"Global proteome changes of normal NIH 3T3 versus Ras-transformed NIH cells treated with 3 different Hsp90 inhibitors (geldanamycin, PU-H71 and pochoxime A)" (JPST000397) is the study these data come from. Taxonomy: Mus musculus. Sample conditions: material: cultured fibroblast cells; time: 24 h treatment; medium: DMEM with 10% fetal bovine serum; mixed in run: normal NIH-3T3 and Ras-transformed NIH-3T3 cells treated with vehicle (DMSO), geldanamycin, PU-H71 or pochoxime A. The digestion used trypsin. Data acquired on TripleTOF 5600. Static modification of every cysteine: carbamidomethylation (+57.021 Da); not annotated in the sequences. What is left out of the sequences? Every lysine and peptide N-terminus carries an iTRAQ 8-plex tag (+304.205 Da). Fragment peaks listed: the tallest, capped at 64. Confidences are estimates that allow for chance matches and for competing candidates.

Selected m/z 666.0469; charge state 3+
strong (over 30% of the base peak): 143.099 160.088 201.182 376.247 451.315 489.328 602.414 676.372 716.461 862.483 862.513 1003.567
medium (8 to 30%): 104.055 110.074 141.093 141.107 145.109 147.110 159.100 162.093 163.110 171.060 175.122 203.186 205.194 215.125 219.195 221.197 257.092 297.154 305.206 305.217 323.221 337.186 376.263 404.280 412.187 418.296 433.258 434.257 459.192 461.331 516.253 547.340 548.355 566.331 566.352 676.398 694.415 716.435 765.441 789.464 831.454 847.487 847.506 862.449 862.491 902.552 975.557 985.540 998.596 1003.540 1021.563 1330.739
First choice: ALINMSSLPAQDK (prob. 0.99)
Modified residues: only the fixed ones | Chemical formula: C73[13C]14H150N22[15N]2O26S | Calculated mass: 1995.1284 Da | Precursor error: -4.8 ppm | Share of listed intensity explained: 37% | Cleavages seen: 11 of 12 | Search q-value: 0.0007 | Species: Mus musculus | Measured neutral mass: 1995.119 Da
Peak annotations: 451.315: y1, 566.352: y2, 694.415: y3, 765.441: y4, 862.491: y5, 376.247: b1, 489.328: b2, 602.414: b3, 716.461: b4, 847.506: b5, 1021.563: b7, 676.398: y3-H2O, 1003.567: b7-H2O, 461.331: a2, 297.154: PAQ internal, 104.055: immonium M